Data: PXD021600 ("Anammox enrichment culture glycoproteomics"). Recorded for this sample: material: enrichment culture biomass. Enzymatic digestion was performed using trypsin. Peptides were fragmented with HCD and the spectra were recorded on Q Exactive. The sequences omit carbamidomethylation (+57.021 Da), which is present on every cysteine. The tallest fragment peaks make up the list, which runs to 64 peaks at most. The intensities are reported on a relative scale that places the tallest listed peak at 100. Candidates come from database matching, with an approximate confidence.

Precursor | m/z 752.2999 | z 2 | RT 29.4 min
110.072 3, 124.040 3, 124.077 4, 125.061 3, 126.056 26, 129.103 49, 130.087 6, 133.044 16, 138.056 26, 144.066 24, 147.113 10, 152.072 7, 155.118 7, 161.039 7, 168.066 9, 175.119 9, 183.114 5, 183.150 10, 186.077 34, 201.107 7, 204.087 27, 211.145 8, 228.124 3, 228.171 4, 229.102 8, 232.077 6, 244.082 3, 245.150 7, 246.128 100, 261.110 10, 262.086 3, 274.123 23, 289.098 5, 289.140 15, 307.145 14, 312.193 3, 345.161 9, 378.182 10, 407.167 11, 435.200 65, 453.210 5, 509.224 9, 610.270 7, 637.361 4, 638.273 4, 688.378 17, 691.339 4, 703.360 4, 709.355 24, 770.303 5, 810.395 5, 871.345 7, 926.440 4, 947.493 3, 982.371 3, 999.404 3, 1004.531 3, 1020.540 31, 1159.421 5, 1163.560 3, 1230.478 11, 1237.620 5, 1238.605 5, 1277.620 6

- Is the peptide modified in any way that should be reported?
  None.

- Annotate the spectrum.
  y1-H2O 129.103 | y1-NH3 130.087 | a1 133.044 | y1 147.113 | a2 246.128 | b2 274.123 | y2 307.145 | b3 345.161 | y3 378.182 | y4 509.224 | y5 610.270 | y6 770.303 | y7 871.345 | y8 999.404 | y10 1230.478

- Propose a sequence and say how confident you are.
  CIACQTCTMACK (99%)

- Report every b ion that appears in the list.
  b2 and b3.